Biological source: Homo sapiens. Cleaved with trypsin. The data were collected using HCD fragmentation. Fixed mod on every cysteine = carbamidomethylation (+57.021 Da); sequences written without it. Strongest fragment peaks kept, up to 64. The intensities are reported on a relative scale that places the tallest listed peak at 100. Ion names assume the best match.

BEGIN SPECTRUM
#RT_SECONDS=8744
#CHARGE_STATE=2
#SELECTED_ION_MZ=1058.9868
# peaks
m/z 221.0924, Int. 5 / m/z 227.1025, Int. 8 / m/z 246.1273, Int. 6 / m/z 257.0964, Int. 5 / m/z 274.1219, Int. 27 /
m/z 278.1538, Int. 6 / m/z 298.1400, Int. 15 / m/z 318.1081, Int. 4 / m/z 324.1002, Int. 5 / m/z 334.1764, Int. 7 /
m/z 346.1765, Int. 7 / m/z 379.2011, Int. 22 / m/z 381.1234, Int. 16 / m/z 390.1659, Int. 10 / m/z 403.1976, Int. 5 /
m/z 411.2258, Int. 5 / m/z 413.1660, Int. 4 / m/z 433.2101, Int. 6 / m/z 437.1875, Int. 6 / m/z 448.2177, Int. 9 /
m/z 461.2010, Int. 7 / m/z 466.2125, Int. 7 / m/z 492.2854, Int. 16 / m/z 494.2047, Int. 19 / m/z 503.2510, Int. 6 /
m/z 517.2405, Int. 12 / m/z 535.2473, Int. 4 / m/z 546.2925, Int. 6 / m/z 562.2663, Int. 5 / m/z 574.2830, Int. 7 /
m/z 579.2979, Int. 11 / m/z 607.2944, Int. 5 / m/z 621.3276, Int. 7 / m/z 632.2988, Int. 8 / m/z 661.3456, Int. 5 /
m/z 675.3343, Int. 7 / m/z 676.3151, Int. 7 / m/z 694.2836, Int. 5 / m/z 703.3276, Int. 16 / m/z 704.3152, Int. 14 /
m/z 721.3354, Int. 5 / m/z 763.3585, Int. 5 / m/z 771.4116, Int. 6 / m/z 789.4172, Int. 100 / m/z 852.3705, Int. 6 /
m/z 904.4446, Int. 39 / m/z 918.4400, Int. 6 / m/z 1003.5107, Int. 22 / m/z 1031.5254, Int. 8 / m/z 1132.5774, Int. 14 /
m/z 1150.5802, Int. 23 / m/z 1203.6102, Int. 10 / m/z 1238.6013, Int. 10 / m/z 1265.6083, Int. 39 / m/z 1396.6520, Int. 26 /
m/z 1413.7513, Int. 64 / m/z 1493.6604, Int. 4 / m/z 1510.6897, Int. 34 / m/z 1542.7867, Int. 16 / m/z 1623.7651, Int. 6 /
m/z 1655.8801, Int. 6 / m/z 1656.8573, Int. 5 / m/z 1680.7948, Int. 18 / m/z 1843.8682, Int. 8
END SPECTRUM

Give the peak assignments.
[(278.1538, "y2 +MK"), (379.2011, "y3 +T"), (492.2854, "y4 +I"), (621.3276, "y5 +Q(deam)"), (789.4172, "y7 +PA"), (904.4446, "y8 +D"), (1003.5107, "y9 +V"), (1150.5802, "y10 +F"), (1265.6083, "y11 +D"), (1396.6520, "y12 +M"), (1510.6897, "y13 +N"), (1623.7651, "y14 +L"), (1680.7948, "y15 +G"), (1843.8682, "y16 +Y"), (274.1219, "b2 +LC"), (437.1875, "b3 +Y"), (494.2047, "b4 +G"), (607.2944, "b5 +L"), (721.3354, "b6 +N"), (852.3705, "b7 +M"), (675.3343, "y6-NH3"), (771.4116, "y7-H2O"), (1132.5774, "y10-H2O"), (1493.6604, "y13-NH3"), (703.3276, "b6-H2O"), (704.3152, "b6-NH3"), (246.1273, "a2"), (466.2125, "a4"), (579.2979, "a5"), (221.0924, "int. YG"), (298.1400, "int. PAQ(deam)"), (324.1002, "int. CY"), (334.1764, "int. YGL"), (346.1765, "int. ITM"), (381.1234, "int. CYG"), (411.2258, "int. PAQ(deam)I"), (413.1660, "int. DPAQ(deam)"), (448.2177, "int. YGLN")]

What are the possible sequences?
LCYGLNMDFVDPAQ(deam)ITMK (near certain, 99%)

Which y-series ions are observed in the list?
y2, y3, y4, y5, y7, y8, y9, y10, y11, y12, y13, y14, y15 and y16.

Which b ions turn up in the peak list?
b2, b3, b4, b5, b6 and b7.

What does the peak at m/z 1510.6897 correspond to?
The ion at m/z 1510.6897 is y13, corresponding to the last 13 residues (NMDFVDPAQITMK), charge 1+.